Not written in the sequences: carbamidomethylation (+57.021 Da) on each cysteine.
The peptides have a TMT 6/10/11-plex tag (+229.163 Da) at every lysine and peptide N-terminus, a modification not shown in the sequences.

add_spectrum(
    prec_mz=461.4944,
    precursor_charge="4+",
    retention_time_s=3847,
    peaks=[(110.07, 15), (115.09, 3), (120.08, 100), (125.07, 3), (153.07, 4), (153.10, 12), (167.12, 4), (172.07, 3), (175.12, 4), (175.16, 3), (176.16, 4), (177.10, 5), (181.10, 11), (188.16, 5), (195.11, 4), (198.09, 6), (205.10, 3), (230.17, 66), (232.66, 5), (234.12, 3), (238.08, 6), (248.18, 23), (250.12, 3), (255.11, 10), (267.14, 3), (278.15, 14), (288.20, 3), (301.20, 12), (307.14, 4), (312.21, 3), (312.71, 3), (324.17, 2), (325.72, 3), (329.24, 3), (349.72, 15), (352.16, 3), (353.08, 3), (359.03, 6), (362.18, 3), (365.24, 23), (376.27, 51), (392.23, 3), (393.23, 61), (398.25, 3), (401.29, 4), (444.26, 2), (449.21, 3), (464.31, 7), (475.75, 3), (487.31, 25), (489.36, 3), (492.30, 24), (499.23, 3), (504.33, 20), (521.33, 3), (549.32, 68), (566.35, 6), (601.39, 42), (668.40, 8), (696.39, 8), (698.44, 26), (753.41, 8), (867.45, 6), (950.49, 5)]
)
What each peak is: 120.08 (imm. F), 167.12 (internal-PP-CO), 172.07 (internal-GN), 177.10 (internal-GF-CO), 195.11 (internal-PP), 205.10 (internal-GF), 230.17 (intact tag), 301.20 (y3 2+), 349.72 (y4 2+), 353.08 (internal-GNT[Phospho]), 365.24 (a1), 376.27 (y1), 393.23 (b1), 398.25 (y5 2+), 464.31 (a2), 487.31 (y2-NH3), 492.30 (b2), 504.33 (y2), 521.33 (a3), 549.32 (b3), 601.39 (y3), 668.40 (a4), 696.39 (b4), 698.44 (y4), 753.41 (b5), 867.45 (b6), 950.49 (b7-H3PO4)
Best match: YVGFGNT[Phospho]PPPQK (almost certain)
Modifications: phosphorylation on T7; Monoisotopic mass: 1841.9483 Da; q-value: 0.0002; From protein: ADP-ribosylation factor GTPase-activating protein 1 (ARFGAP1, Q8N6T3); Protein positions: 183-194; Protein's organism: Homo sapiens; Neutral mass: 1841.948 Da

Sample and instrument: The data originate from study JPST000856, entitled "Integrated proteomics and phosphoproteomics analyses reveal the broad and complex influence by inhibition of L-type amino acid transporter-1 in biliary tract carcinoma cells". The biological material was derived from Homo sapiens. Experimental condition: strain: KKU-213; material: biliary tract cancer cells; extract: IMAC phosphopeptide enrichment. Proteins were cut into peptides with trypsin. Instrument for these spectra: Q Exactive.